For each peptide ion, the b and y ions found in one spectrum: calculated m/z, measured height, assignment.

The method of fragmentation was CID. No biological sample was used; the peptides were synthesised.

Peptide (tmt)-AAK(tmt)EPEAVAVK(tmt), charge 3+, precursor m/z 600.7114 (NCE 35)
<pre>
* 273.694 -> I=0.02 "y3(2+)"
* 301.207 -> I=0.04 "b1"
* 323.228 -> I=0.01 "y4(2+)"
* 358.747 -> I=0.04 "y5(2+)"
* 365.255 -> I=0.09 "b3(2+)"
* 372.244 -> I=0.02 "b2"
* 376.276 -> I=0.19 "y1"
* 429.776 -> I=0.49 "b4(2+)"
* 471.795 -> I=0.05 "y7(2+)"
* 475.344 -> I=0.15 "y2"
* 478.302 -> I=0.04 "b5(2+)"
* 536.316 -> I=0.07 "y8(2+)"
* 542.824 -> I=0.69 "b6(2+)"
* 546.381 -> I=0.42 "y3"
* 578.342 -> I=1.00 "b7(2+)"
* 627.877 -> I=0.39 "b8(2+)"
* 645.450 -> I=0.13 "y4"
* 663.395 -> I=0.27 "b9(2+)"
* 712.929 -> I=0.12 "b10(2+)"
* 714.945 -> I=0.05 "y9(2+)"
* 716.487 -> I=0.11 "y5"
* 729.502 -> I=0.03 "b3"
* 750.464 -> I=0.12 "y10(2+)"
* 845.529 -> I=0.02 "y6"
* 858.545 -> I=0.08 "b4"
* 942.582 -> I=0.18 "y7"
* 1071.625 -> I=0.03 "y8"
* 1325.783 -> I=0.01 "b9"
</pre>

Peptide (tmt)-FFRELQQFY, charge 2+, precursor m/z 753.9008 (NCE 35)
<pre>
* 329.150 -> I=0.06 "y2"
* 377.239 -> I=0.09 "b1"
* 405.229 -> I=0.04 "b4(2+)"
* 457.208 -> I=0.02 "y3"
* 461.771 -> I=0.03 "b5(2+)"
* 524.307 -> I=0.07 "b2"
* 525.800 -> I=0.20 "b6(2+)"
* 585.267 -> I=0.02 "y4"
* 589.830 -> I=1.00 "b7(2+)"
* 663.364 -> I=0.63 "b8(2+)"
* 680.408 -> I=0.05 "b3"
* 698.351 -> I=0.04 "y5"
* 809.451 -> I=0.07 "b4"
* 922.535 -> I=0.10 "b5"
* 983.495 -> I=0.04 "y7"
* 1050.593 -> I=0.18 "b6"
* 1130.563 -> I=0.11 "y8"
* 1178.652 -> I=0.14 "b7"
* 1325.720 -> I=0.02 "b8"
</pre>

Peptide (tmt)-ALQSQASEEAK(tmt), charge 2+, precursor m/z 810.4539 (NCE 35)
<pre>
* 301.207 -> I=0.29 "b1"
* 376.276 -> I=0.36 "y1"
* 414.291 -> I=0.40 "b2"
* 432.237 -> I=0.01 "y6(2+)"
* 447.313 -> I=0.61 "y2"
* 542.350 -> I=0.63 "b3"
* 576.355 -> I=0.41 "y3"
* 603.812 -> I=0.01 "y9(2+)"
* 629.382 -> I=0.21 "b4"
* 705.398 -> I=0.19 "y4"
* 757.441 -> I=0.51 "b5"
* 792.430 -> I=1.00 "y5"
* 828.478 -> I=0.33 "b6"
* 863.467 -> I=0.52 "y6"
* 915.510 -> I=0.15 "b7"
* 991.526 -> I=0.19 "y7"
* 1044.552 -> I=0.35 "b8"
* 1078.558 -> I=0.72 "y8"
* 1173.595 -> I=0.51 "b9"
* 1206.616 -> I=0.35 "y9"
* 1244.632 -> I=0.30 "b10"
* 1319.700 -> I=0.34 "y10"
</pre>

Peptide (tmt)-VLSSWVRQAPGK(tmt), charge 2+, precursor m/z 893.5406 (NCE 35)
<pre>
* 329.239 -> I=0.36 "b1"
* 376.276 -> I=0.44 "y1"
* 433.297 -> I=0.08 "y2"
* 442.323 -> I=0.24 "b2"
* 443.277 -> I=0.04 "y6(2+)"
* 529.355 -> I=0.28 "b3"
* 530.350 -> I=1.00 "y3"
* 593.351 -> I=0.16 "b8(2+)"
* 601.387 -> I=0.32 "y4"
* 616.387 -> I=0.72 "b4"
* 629.367 -> I=0.16 "y9(2+)"
* 672.883 -> I=0.20 "y10(2+)"
* 705.906 -> I=0.12 "b11(2+)"
* 729.446 -> I=0.44 "y5"
* 802.466 -> I=0.20 "b5"
* 901.534 -> I=0.12 "b6"
* 984.615 -> I=0.16 "y7"
* 1057.636 -> I=0.20 "b7"
* 1170.694 -> I=0.16 "y8"
* 1185.694 -> I=0.20 "b8"
* 1256.731 -> I=0.76 "b9"
* 1257.727 -> I=0.72 "y9"
* 1344.759 -> I=0.44 "y10"
* 1410.806 -> I=0.20 "b11"
* 1457.843 -> I=0.48 "y11"
</pre>

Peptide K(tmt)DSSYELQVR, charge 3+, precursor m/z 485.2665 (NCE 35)
<pre>
* 175.119 -> I=0.20 "y1"
* 237.150 -> I=0.02 "b2(2+)"
* 258.169 -> I=0.02 "y4(2+)"
* 274.187 -> I=0.19 "y2"
* 280.666 -> I=0.02 "b3(2+)"
* 322.690 -> I=0.05 "y5(2+)"
* 324.182 -> I=0.07 "b4(2+)"
* 402.246 -> I=0.39 "y3"
* 404.222 -> I=0.33 "y6(2+)"
* 405.713 -> I=0.21 "b5(2+)"
* 447.738 -> I=0.15 "y7(2+)"
* 470.235 -> I=0.81 "b6(2+)"
* 473.292 -> I=1.00 "b2"
* 491.254 -> I=0.07 "y8(2+)"
* 515.330 -> I=0.49 "y4"
* 526.777 -> I=0.35 "b7(2+)"
* 548.767 -> I=0.22 "y9(2+)"
* 560.324 -> I=0.09 "b3"
* 590.806 -> I=0.34 "b8(2+)"
* 640.340 -> I=0.48 "b9(2+)"
* 644.373 -> I=0.41 "y5"
* 647.356 -> I=0.18 "b4"
* 807.436 -> I=0.10 "y6"
* 810.419 -> I=0.09 "b5"
* 939.462 -> I=0.01 "b6"
</pre>

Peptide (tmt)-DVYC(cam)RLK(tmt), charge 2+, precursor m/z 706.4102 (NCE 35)
<pre>
* 345.197 -> I=0.09 "b1"
* 376.276 -> I=0.09 "y1"
* 403.249 -> I=0.01 "y4(2+)"
* 444.266 -> I=0.04 "b2"
* 462.234 -> I=0.02 "b5(2+)"
* 484.781 -> I=0.01 "y5(2+)"
* 489.360 -> I=0.07 "y2"
* 534.315 -> I=1.00 "y6(2+)"
* 607.329 -> I=0.03 "b3"
* 645.461 -> I=0.07 "y3"
* 767.360 -> I=0.01 "b4"
* 805.492 -> I=0.03 "y4"
* 923.461 -> I=0.04 "b5"
* 968.555 -> I=0.06 "y5"
* 1036.545 -> I=0.05 "b6"
* 1067.623 -> I=0.08 "y6"
</pre>

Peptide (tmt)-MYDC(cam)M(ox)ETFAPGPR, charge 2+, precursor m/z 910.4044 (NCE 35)
<pre>
* 361.211 -> I=0.12 "b1"
* 426.246 -> I=0.15 "y4"
* 497.283 -> I=0.09 "y5"
* 524.274 -> I=0.08 "b2"
* 639.301 -> I=1.00 "b3"
* 644.352 -> I=0.11 "y6"
* 730.303 -> I=0.01 "y12(2+)"
* 745.399 -> I=0.27 "y7"
* 799.332 -> I=0.05 "b4"
* 874.442 -> I=0.04 "y8"
* 946.367 -> I=0.02 "b5"
* 1021.477 -> I=0.02 "y9"
* 1075.410 -> I=0.09 "b6"
* 1176.457 -> I=0.05 "b7"
* 1181.508 -> I=0.41 "y10"
* 1296.535 -> I=0.08 "y11"
* 1323.526 -> I=0.04 "b8"
* 1394.563 -> I=0.19 "b9"
* 1459.598 -> I=0.11 "y12"
* 1491.616 -> I=0.01 "b10"
* 1645.690 -> I=0.01 "b12"
</pre>

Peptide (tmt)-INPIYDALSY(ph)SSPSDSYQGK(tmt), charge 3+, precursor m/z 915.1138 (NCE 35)
<pre>
* 343.254 -> I=0.17 "b1"
* 376.276 -> I=0.43 "y1"
* 406.229 -> I=0.02 "y5(2+)"
* 433.297 -> I=0.30 "y2"
* 457.297 -> I=0.12 "b2"
* 463.743 -> I=0.08 "y6(2+)"
* 507.259 -> I=0.03 "y7(2+)"
* 554.350 -> I=0.05 "b3"
* 555.785 -> I=1.00 "y8(2+)"
* 561.356 -> I=0.43 "y3"
* 599.301 -> I=0.32 "y9(2+)"
* 642.817 -> I=0.24 "y10(2+)"
* 667.434 -> I=0.12 "b4"
* 724.419 -> I=0.32 "y4"
* 764.332 -> I=0.44 "y11(2+)"
* 807.848 -> I=0.28 "y12(2+)"
* 811.451 -> I=0.32 "y5"
* 830.497 -> I=0.36 "b5"
* 864.390 -> I=0.43 "y13(2+)"
* 899.909 -> I=0.94 "y14(2+)"
* 926.478 -> I=0.17 "y6"
* 945.524 -> I=0.18 "b6"
* 957.422 -> I=0.12 "y15(2+)"
* 1013.510 -> I=0.16 "y7"
* 1016.561 -> I=0.30 "b7"
* 1038.954 -> I=0.07 "y16(2+)"
* 1095.496 -> I=0.06 "y17(2+)"
* 1110.563 -> I=0.95 "y8"
* 1129.646 -> I=0.63 "b8"
* 1144.022 -> I=0.05 "y18(2+)"
* 1197.595 -> I=0.25 "y9"
* 1201.044 -> I=0.07 "y19(2+)"
* 1216.677 -> I=0.12 "b9"
* 1284.627 -> I=0.20 "y10"
* 1459.707 -> I=0.13 "b10"
* 1527.657 -> I=0.03 "y11"
* 1546.739 -> I=0.14 "b11"
* 1614.689 -> I=0.01 "y12"
* 1633.771 -> I=0.27 "b12"
</pre>

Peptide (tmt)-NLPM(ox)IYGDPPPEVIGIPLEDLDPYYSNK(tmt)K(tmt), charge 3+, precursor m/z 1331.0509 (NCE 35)
<pre>
* 457.297 -> I=0.03 "b2"
* 679.398 -> I=0.21 "y7(2+)"
* 736.911 -> I=0.01 "y8(2+)"
* 793.453 -> I=0.04 "y9(2+)"
* 814.469 -> I=0.02 "b5"
* 850.967 -> I=0.01 "y10(2+)"
* 915.488 -> I=0.01 "y11(2+)"
* 934.609 -> I=0.02 "y4"
* 977.533 -> I=0.02 "b6"
* 1020.556 -> I=0.14 "y13(2+)"
* 1034.554 -> I=0.02 "b7"
* 1077.098 -> I=0.01 "y14(2+)"
* 1097.672 -> I=0.01 "y5"
* 1105.609 -> I=0.03 "y15(2+)"
* 1149.581 -> I=0.45 "b8"
* 1162.151 -> I=0.02 "y16(2+)"
* 1211.685 -> I=0.02 "y17(2+)"
* 1246.634 -> I=0.02 "b9"
* 1276.207 -> I=0.01 "y18(2+)"
* 1357.788 -> I=0.14 "y7"
* 1421.786 -> I=1.00 "y21(2+)"
* 1472.815 -> I=0.03 "y8"
* 1507.810 -> I=0.02 "y23(2+)"
* 1569.782 -> I=0.01 "b12"
* 1585.899 -> I=0.02 "y9"
* 1589.342 -> I=0.02 "y24(2+)"
* 1668.850 -> I=0.01 "b13"
* 1700.926 -> I=0.01 "y10"
* 1767.928 -> I=0.02 "y27(2+)"
* 1781.935 -> I=0.01 "b14"
* 1829.969 -> I=0.01 "y11"
* 1952.040 -> I=0.05 "b16"
</pre>

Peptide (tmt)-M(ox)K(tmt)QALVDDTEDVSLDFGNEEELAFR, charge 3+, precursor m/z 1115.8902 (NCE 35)
<pre>
* 377.206 -> I=0.02 "b1"
* 393.224 -> I=0.05 "y3"
* 431.765 -> I=0.02 "b3(2+)"
* 467.283 -> I=0.03 "b4(2+)"
* 506.309 -> I=0.07 "y4"
* 523.825 -> I=0.07 "b5(2+)"
* 573.359 -> I=0.07 "b6(2+)"
* 630.873 -> I=0.26 "b7(2+)"
* 635.351 -> I=0.07 "y5"
* 688.386 -> I=0.33 "b8(2+)"
* 734.464 -> I=0.02 "b2"
* 738.910 -> I=0.05 "b9(2+)"
* 764.394 -> I=0.08 "y6"
* 803.432 -> I=0.16 "b10(2+)"
* 860.945 -> I=1.00 "b11(2+)"
* 862.522 -> I=0.21 "b3"
* 893.436 -> I=0.07 "y7"
* 910.479 -> I=0.69 "b12(2+)"
* 933.559 -> I=0.03 "b4"
* 935.429 -> I=0.02 "y16(2+)"
* 953.995 -> I=0.31 "b13(2+)"
* 985.953 -> I=0.03 "y17(2+)"
* 1007.479 -> I=0.10 "y8"
* 1010.537 -> I=0.20 "b14(2+)"
* 1043.466 -> I=0.03 "y18(2+)"
* 1046.643 -> I=0.07 "b5"
* 1064.501 -> I=0.39 "y9"
* 1068.051 -> I=0.89 "b15(2+)"
* 1100.979 -> I=0.05 "y19(2+)"
* 1141.585 -> I=0.13 "b16(2+)"
* 1145.712 -> I=0.03 "b6"
* 1170.096 -> I=0.03 "b17(2+)"
* 1211.569 -> I=0.46 "y10"
* 1227.117 -> I=0.07 "b18(2+)"
* 1260.739 -> I=0.07 "b7"
* 1291.638 -> I=0.08 "b19(2+)"
* 1326.596 -> I=0.46 "y11"
* 1356.160 -> I=0.10 "b20(2+)"
* 1375.766 -> I=0.05 "b8"
* 1420.681 -> I=0.13 "b21(2+)"
* 1439.680 -> I=0.20 "y12"
* 1476.813 -> I=0.10 "b9"
* 1485.233 -> I=0.02 "y24(2+)"
* 1512.742 -> I=0.07 "b23(2+)"
* 1526.712 -> I=0.46 "y13"
* 1586.276 -> I=0.05 "b24(2+)"
* 1605.856 -> I=0.03 "b10"
* 1625.781 -> I=0.21 "y14"
* 1720.883 -> I=0.03 "b11"
* 1740.807 -> I=0.08 "y15"
* 1819.951 -> I=0.02 "b12"
* 1869.850 -> I=0.03 "y16"
* 1970.898 -> I=0.08 "y17"
</pre>

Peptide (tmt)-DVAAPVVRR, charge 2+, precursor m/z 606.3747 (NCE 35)
<pre>
* 175.119 -> I=0.15 "y1"
* 313.708 -> I=0.05 "y5(2+)"
* 345.197 -> I=0.45 "b1"
* 384.746 -> I=0.02 "y7(2+)"
* 430.288 -> I=0.02 "y3"
* 434.280 -> I=0.70 "y8(2+)"
* 444.266 -> I=0.12 "b2"
* 515.303 -> I=0.12 "b3"
* 519.319 -> I=0.29 "b8(2+)"
* 586.340 -> I=0.20 "b4"
* 626.410 -> I=0.10 "y5"
* 697.447 -> I=0.06 "y6"
* 768.484 -> I=0.08 "y7"
* 782.461 -> I=0.06 "b6"
* 867.552 -> I=0.42 "y8"
* 881.529 -> I=0.10 "b7"
* 1037.630 -> I=1.00 "b8"
</pre>

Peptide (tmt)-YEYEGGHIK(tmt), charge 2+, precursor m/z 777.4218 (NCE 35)
<pre>
* 376.276 -> I=0.94 "y1"
* 393.234 -> I=0.30 "b1"
* 489.360 -> I=0.69 "y2"
* 516.787 -> I=0.05 "y7(2+)"
* 522.276 -> I=0.80 "b2"
* 533.246 -> I=0.14 "b7(2+)"
* 581.309 -> I=0.05 "y8(2+)"
* 589.788 -> I=0.03 "b8(2+)"
* 626.419 -> I=0.28 "y3"
* 683.440 -> I=0.22 "y4"
* 685.339 -> I=0.39 "b3"
* 740.462 -> I=1.00 "y5"
* 814.382 -> I=0.81 "b4"
* 869.504 -> I=0.30 "y6"
* 871.404 -> I=0.24 "b5"
* 928.425 -> I=0.34 "b6"
* 1032.568 -> I=0.71 "y7"
* 1065.484 -> I=0.81 "b7"
* 1161.610 -> I=0.39 "y8"
* 1178.568 -> I=0.51 "b8"
</pre>

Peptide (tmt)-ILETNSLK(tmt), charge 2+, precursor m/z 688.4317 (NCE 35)
<pre>
* 343.254 -> I=0.62 "b1"
* 376.276 -> I=0.56 "y1"
* 456.338 -> I=0.27 "b2"
* 489.360 -> I=0.18 "y2"
* 517.308 -> I=0.01 "y7(2+)"
* 576.392 -> I=0.22 "y3"
* 585.381 -> I=0.71 "b3"
* 791.482 -> I=0.71 "y5"
* 800.472 -> I=0.21 "b5"
* 887.504 -> I=0.24 "b6"
* 920.525 -> I=0.58 "y6"
* 1000.588 -> I=0.26 "b7"
* 1033.609 -> I=1.00 "y7"
</pre>

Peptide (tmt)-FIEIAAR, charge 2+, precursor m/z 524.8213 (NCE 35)
<pre>
* 175.119 -> I=0.23 "y1"
* 246.156 -> I=0.03 "y2"
* 317.193 -> I=0.04 "y3"
* 377.239 -> I=0.26 "b1"
* 430.277 -> I=0.85 "y4"
* 490.323 -> I=0.18 "b2"
* 559.320 -> I=0.15 "y5"
* 619.365 -> I=1.00 "b3"
* 672.404 -> I=0.37 "y6"
* 732.449 -> I=0.44 "b4"
* 803.486 -> I=0.73 "b5"
* 874.524 -> I=0.49 "b6"
</pre>